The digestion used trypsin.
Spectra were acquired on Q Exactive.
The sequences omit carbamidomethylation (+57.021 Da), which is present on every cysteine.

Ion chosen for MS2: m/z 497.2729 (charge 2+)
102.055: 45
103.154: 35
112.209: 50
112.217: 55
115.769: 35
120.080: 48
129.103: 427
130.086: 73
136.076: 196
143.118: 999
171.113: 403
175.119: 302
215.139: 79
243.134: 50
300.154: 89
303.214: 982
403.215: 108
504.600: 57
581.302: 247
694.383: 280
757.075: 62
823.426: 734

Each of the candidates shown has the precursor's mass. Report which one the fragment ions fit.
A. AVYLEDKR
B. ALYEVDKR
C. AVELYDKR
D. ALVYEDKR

The answer is C. Matched b and y ions: 4 for A, 2 for B, 7 for C and 2 for D.

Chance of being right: 99%
Fragment assignments: a2 (143.118), y2 (303.214), y6 (823.426), b2 (171.113), y1 (175.119), y5 (694.383), y4 (581.302), immonium Y (136.076), y6-H2O++ (403.215), b3 (300.154), int(EL-CO) (215.139), int(EL) (243.134), immonium E (102.055)